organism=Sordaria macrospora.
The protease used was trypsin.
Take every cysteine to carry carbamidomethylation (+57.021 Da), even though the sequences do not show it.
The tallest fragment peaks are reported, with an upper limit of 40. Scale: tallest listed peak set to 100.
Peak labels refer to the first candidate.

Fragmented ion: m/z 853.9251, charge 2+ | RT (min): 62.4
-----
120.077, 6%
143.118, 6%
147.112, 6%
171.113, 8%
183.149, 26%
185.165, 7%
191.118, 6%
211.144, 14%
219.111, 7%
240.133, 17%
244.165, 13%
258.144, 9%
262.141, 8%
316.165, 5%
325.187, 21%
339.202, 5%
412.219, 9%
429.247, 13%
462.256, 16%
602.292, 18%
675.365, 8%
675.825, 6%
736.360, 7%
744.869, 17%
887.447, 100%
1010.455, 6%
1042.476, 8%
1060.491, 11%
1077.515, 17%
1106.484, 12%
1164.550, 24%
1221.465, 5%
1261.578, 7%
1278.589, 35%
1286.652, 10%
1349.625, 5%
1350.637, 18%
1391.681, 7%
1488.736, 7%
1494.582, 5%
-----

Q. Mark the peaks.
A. y8 = 887.447, y11 = 1278.589, internal PL-CO = 183.149, y10 = 1164.550, internal PLN = 325.187, internal PLNSW(kyn) = 602.292, y13++ = 744.869, y9 = 1077.515, y4 = 462.256, internal PL = 211.144, b4 = 429.247, y9-NH3 = 1060.491, internal PLNS = 412.219, y6 = 675.365, y2 = 262.141, y12 = 1391.681, b2 = 219.111, y13-NH3++ = 736.360, y11-NH3 = 1261.578, y13 = 1488.736, a2 = 191.118, y1 = 147.112, b3 = 316.165

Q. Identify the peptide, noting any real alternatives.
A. FAPLNSW(kyn)PDNVSLDK
Conf.: strong, 90%

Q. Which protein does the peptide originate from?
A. Catalase-peroxidase (katG, A0A8S8ZXI8), residues 112 to 126.

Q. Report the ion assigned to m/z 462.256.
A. Assignment for m/z 462.256: y4, i.e. the last 4 residues (SLDK), charge 1+.

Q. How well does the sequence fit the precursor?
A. +2.6 ppm, based on a calculated m/z of 853.9229.